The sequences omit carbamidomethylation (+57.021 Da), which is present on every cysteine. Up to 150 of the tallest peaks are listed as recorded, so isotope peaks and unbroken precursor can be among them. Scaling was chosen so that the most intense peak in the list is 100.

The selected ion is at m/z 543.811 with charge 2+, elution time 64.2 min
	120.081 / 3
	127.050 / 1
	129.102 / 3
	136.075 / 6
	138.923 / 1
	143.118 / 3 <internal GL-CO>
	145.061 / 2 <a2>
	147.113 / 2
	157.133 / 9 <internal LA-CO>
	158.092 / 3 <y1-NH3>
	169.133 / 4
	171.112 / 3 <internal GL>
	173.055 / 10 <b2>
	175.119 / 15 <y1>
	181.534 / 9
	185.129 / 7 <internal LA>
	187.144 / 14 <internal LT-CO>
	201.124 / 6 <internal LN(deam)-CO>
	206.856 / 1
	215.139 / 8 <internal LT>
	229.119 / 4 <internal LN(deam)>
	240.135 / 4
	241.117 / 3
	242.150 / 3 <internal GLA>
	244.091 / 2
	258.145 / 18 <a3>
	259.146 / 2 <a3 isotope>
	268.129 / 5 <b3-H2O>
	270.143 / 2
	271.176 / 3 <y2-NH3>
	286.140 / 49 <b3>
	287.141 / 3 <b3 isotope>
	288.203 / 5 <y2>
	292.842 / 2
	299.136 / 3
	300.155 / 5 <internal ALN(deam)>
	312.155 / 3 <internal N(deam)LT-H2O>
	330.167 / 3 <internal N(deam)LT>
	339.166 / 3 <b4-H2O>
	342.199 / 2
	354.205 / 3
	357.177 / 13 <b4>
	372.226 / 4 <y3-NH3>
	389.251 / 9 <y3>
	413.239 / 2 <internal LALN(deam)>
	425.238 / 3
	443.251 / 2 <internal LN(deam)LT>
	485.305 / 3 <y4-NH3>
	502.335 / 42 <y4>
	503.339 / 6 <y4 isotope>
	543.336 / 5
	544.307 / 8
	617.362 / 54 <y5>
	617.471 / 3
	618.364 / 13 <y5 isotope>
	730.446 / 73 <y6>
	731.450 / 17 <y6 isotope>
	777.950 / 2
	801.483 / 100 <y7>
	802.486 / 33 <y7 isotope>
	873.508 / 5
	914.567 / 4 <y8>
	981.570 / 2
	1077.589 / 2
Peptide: DGLALN(deam)LTLR
Reliability: firm
Close rivals: none found
Formula: C47H83N13O16 | Intensity explained: 88% | Bond coverage: 8 of 9 | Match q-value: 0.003 | Protein match: Laminin subunit beta-2 (Lamb2, Q61292)

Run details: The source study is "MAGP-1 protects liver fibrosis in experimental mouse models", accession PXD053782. The sample under study is from Mus musculus. Recorded for this sample: material: liver extracellular matrix scaffold; genotype: wild type (Mfap2+/+ littermate); treatment: carbon tetrachloride (CCl4) injection; time: 8 weeks of CCl4; extract: decellularized insoluble matrix, in-solution digest. The enzyme used for digestion was trypsin. The mass spectrometer used was LTQ Orbitrap Elite, with HCD as the fragmentation method.